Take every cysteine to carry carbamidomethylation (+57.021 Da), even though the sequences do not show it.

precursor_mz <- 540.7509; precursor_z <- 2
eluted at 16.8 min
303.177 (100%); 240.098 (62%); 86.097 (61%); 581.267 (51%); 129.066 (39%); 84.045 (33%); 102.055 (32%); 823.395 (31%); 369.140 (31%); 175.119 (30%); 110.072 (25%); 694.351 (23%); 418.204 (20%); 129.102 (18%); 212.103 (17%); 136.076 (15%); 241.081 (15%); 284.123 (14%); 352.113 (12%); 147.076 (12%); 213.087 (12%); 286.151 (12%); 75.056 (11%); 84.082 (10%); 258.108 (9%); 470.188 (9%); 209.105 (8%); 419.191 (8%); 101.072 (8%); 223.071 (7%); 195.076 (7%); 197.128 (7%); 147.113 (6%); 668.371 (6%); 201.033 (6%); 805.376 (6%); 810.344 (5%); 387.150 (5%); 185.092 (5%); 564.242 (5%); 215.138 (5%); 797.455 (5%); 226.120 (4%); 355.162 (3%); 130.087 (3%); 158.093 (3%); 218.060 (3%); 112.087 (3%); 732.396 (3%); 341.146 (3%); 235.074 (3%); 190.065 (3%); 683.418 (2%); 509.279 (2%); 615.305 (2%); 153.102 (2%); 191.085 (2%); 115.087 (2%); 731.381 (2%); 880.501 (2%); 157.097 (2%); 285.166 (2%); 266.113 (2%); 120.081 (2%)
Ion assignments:
y1+ 175.119
y2+ 303.177
y3+ 418.204
y4+ 581.267
y5+ 694.351
y6+ 823.395
b2+ 258.108
b3+ 387.150
y1-NH3+ 158.093
y2-H2O+ 285.166
y2-NH3+ 286.151
y4-NH3+ 564.242
y6-H2O+ 805.376
b2-H2O+ 240.098
b2-NH3+ 241.081
b3-H2O+ 369.140
a1+ 102.055
immonium E-H2O 84.045
immonium L/I 86.097
immonium Q 101.072
immonium R-NH3 112.087
immonium Y 136.076
Putative peptide: EQEIYDQR
P(correct): 99%
Modified residues: none
Molecular formula: C45H69N13O18
Calculated monoisotopic mass: 1079.4884 Da
Precursor mass error: -1.0 ppm
Share of listed intensity explained: 65%
Backbone bonds with an ion: 6 of 7
Order taken from the database: E1-Q2

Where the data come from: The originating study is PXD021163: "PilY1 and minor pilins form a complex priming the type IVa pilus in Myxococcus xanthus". Species: Myxococcus xanthus DK 1622. The peptides result from digestion with trypsin. Mass spectrometer: Q Exactive.